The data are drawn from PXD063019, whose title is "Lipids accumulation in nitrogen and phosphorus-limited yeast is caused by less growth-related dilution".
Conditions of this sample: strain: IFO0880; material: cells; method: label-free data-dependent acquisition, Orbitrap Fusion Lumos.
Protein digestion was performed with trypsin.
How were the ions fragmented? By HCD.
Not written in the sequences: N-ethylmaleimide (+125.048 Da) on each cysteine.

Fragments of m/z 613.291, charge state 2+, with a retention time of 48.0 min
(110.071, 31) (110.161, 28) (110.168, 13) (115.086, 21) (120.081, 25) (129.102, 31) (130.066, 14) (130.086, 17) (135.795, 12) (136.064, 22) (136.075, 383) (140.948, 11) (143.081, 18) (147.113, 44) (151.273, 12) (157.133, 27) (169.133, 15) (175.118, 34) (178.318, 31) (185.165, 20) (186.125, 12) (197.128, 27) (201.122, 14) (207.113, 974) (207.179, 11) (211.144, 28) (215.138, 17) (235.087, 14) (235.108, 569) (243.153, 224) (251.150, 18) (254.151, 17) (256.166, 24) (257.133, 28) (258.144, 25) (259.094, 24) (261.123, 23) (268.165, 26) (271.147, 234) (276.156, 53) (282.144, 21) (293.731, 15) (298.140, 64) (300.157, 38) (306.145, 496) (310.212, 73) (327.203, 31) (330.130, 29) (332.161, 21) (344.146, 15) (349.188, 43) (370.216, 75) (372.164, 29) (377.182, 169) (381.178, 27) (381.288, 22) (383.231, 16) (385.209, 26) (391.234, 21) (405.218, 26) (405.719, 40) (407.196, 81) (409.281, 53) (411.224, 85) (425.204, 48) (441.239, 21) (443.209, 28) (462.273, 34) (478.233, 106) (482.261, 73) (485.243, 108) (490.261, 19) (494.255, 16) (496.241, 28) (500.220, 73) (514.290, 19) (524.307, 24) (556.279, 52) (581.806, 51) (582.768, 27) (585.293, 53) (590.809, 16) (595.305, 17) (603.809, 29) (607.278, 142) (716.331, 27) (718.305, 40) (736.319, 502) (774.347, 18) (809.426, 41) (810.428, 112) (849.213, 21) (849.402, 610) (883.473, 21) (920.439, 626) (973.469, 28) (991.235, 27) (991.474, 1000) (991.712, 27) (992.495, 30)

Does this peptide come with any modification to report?
Negative.

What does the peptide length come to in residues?
11 amino acid residues.

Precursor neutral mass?
1224.567 Da, from (m/z − 1.00728) × 2.

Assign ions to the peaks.
147.11 y1 +K, 276.16 y2 +E, 407.20 y3 +M, 478.23 y4 +A, 607.28 y5 +E, 736.32 y6 +E, 849.40 y7 +I, 425.20 y7++, 920.44 y8 +A, 991.47 y9 +A, 496.24 y9++, 235.11 b2 +AY, 306.15 b3 +A, 377.18 b4 +A, 490.26 b5 +I, 129.10 y1-H2O, 130.09 y1-NH3, 258.14 y2-H2O, 718.31 y6-H2O, 973.47 y9-H2O, 207.11 a2, 349.19 a4, 462.27 a5, 115.09 int(AA-CO), 143.08 int(AA), 256.17 int(AAI), 259.09 int(EE), 330.13 int(EEA), 385.21 int(AAIE), 136.08 imm(Y)

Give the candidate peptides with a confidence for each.
* AYAAIEEAMEK (prob. 0.99)

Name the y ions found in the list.
y1, y2, y3, y4, y5, y6, y7, y8 and y9.

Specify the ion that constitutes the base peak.
For m/z 991.474, the assignment is y9: the last 9 residues (AAIEEAMEK), charge 1+.